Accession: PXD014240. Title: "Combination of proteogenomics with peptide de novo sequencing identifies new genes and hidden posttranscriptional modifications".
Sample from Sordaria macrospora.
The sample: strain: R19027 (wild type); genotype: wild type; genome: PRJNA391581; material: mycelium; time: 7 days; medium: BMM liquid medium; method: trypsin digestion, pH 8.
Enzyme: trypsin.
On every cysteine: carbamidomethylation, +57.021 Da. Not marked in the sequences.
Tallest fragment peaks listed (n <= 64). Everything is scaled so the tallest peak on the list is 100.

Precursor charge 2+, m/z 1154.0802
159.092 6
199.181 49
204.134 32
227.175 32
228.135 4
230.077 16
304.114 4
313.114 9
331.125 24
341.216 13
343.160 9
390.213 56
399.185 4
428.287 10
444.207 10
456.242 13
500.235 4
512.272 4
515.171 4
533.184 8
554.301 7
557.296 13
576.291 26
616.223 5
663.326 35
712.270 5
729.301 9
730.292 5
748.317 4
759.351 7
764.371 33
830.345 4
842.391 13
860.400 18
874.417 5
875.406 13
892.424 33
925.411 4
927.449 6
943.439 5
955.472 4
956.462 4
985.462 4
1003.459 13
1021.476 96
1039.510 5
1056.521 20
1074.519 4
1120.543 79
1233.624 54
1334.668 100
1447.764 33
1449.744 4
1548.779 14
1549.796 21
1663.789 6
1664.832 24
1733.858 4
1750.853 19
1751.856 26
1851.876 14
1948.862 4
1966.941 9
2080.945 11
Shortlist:
  LINDTSDTLTLVEQTSWWGK (high)
Calculated mass: 2306.1430 Da; Matched intensity: 88%; Organism: Sordaria macrospora; Observed mass: 2306.146 Da; Order taken from the database: S6-D7, G19-K20
What each peak is: Imm-W = 159.09, a2 = 199.18, y2 = 204.13, b2 = 227.18, IN internal = 228.14, ND internal = 230.08, DTS internal = 304.11, NDT-H2O internal = 313.11, NDT internal = 331.13, b3 = 341.22, IND internal = 343.16, y3 = 390.21, INDT internal = 444.21, b4 = 456.24, b5 = 557.30, y4 = 576.29, y5 = 663.33, b7 = 759.35, y6 = 764.37, b8-H2O = 842.39, b8 = 860.40, y7-H2O = 874.42, y7-NH3 = 875.41, y7 = 892.42, b9-H2O = 955.47, b9-NH3 = 956.46, y8-H2O = 1003.46, y8 = 1021.48, b10-H2O = 1056.52, b10 = 1074.52, y9 = 1120.54, y10 = 1233.62, y11 = 1334.67, y12 = 1447.76, y13 = 1548.78, y13 isotope = 1549.80, y15-NH3 = 1733.86, y15 = 1750.85, y15 isotope = 1751.86, y16 = 1851.88, y17 = 1966.94, y18 = 2080.95